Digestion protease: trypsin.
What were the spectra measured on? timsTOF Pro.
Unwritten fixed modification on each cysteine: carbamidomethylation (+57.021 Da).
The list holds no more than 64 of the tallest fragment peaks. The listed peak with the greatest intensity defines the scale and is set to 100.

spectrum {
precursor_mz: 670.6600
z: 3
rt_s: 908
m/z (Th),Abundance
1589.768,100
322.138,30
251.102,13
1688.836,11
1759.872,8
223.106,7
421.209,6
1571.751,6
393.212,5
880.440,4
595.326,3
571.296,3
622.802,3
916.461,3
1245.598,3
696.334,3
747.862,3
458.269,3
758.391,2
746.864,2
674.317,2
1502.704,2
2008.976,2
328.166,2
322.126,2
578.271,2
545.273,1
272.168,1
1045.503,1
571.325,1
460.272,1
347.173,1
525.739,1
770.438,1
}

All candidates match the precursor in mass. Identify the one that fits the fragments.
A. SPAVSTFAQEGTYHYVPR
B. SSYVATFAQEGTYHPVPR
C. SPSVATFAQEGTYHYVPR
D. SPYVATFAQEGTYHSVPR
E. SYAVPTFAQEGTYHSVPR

E, i.e. SYAVPTFAQEGTYHSVPR. Matches (b and y ions) = 1 for A, 1 for B, 1 for C, 9 for D and 16 for E.

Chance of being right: 99%
Explained peaks:
223.106: a2
251.102: b2
272.168: y2
322.138: b3
347.173: FAQ internal
393.212: a4
421.209: b4
458.269: y4
545.273: PTFAQ internal
595.326: y5
622.802: y11++
674.317: PTFAQE internal
696.334: y12++
746.864: y13++
758.391: y6
880.440: y16++
916.461: y8
1045.503: y9
1571.751: y14-H2O
1589.768: y14
1688.836: y15
1759.872: y16